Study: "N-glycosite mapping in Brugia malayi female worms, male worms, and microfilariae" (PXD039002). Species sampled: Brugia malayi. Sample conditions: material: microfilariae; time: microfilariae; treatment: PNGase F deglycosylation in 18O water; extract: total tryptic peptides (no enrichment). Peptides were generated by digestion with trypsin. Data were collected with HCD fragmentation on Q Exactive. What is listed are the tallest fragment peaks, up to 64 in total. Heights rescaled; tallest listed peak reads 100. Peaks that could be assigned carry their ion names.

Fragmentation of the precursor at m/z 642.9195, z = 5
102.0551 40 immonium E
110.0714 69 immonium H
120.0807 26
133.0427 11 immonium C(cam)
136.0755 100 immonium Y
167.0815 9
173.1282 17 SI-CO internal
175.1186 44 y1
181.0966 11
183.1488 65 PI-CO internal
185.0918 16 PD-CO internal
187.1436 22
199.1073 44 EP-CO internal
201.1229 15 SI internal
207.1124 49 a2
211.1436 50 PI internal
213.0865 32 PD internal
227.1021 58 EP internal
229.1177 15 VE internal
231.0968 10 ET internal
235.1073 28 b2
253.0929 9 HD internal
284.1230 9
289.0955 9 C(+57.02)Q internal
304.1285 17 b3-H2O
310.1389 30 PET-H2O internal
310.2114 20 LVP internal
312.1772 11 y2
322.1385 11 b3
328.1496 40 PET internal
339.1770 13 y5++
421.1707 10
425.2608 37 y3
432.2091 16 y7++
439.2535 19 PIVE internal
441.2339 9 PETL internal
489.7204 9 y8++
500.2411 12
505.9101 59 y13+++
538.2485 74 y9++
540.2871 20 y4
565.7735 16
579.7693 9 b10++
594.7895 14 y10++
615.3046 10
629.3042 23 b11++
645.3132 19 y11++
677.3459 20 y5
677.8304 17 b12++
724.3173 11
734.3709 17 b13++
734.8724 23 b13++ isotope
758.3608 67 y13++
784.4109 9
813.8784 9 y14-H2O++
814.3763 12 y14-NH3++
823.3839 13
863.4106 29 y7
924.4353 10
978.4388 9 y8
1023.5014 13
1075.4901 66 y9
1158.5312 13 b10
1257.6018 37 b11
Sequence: YASIC(+57.02)QQHGLVPIVEPETLPDGEHDLHR (confidence 99%)
Monoisotopic mass: 3209.5564 Da | Mass error: +1.5 ppm | Order taken from the database: Y1-A2, I4-L10, V14-E15, P16-E17, G22-E23